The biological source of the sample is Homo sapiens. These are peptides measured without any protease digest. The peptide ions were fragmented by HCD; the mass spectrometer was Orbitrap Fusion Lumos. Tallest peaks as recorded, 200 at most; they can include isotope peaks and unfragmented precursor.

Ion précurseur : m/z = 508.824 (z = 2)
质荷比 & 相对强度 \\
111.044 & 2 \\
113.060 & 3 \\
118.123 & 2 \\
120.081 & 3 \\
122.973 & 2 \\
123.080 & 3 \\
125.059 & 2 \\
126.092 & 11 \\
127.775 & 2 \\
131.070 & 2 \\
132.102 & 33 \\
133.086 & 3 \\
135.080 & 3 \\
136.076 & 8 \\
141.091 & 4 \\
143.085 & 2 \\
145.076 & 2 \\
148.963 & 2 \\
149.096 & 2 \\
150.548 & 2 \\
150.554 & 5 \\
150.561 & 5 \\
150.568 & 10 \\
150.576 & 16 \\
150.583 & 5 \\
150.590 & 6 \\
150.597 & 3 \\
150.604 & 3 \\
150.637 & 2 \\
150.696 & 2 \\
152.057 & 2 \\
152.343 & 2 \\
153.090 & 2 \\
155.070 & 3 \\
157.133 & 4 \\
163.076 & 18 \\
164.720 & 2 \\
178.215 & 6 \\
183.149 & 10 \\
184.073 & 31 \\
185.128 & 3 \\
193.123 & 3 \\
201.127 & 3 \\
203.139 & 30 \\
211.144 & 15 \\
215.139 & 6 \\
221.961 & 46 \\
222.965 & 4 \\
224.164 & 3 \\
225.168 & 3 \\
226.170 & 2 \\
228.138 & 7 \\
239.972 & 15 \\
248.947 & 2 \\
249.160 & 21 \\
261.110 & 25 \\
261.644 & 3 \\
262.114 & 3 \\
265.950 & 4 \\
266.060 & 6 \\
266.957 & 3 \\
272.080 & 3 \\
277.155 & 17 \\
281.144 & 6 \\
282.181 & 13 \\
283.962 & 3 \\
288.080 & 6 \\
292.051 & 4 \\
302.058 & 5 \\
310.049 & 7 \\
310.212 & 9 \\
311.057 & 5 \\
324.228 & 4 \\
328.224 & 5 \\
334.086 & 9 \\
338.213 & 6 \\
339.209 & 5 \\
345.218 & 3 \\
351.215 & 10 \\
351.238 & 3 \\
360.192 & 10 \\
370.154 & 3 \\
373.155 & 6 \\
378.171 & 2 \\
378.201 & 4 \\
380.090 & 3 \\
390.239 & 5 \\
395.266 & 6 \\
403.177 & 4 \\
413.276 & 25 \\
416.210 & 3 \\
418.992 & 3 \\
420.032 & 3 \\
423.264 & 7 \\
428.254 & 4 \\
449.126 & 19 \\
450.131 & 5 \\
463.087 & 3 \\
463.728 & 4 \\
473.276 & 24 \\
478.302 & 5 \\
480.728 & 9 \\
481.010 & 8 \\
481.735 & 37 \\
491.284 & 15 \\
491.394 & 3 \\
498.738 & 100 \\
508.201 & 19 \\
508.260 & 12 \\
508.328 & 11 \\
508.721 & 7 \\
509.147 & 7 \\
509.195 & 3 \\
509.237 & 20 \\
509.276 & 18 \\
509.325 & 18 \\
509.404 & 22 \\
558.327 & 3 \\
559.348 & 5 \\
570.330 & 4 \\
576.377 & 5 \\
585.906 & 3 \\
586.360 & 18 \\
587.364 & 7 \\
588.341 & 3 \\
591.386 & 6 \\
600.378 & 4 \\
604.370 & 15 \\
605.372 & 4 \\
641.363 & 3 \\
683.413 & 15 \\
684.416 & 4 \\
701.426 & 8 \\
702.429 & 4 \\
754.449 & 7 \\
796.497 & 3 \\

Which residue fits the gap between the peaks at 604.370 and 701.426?
The interval measures 97.056 and matches proline (P), residue mass 97.053.

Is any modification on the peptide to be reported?
No modifications to list.

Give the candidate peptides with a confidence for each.
LYITLPLAL
Assignment confidence: 99%

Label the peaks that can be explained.
132.102 y1, 136.076 imm(Y), 185.128 y2-H2O, 203.139 y2, 249.160 a2, 277.155 b2, 282.181 PLA internal, 310.212 ITL-H2O internal, 324.228 LPL internal, 328.224 ITL internal, 360.192 YIT-H2O internal, 378.201 YIT internal, 390.239 b3, 395.266 y4-H2O, 413.276 y4, 473.276 b4-H2O, 491.284 b4, 576.377 a5, 586.360 b5-H2O, 587.364 b5-H2O 13C, 604.370 b5, 605.372 b5 13C, 683.413 b6-H2O, 684.416 b6-H2O 13C, 701.426 b6, 702.429 b6 13C, 796.497 b7-H2O

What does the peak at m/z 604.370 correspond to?
m/z 604.370 is labelled b5, which refers to the first 5 residues (LYITL), charge 1+.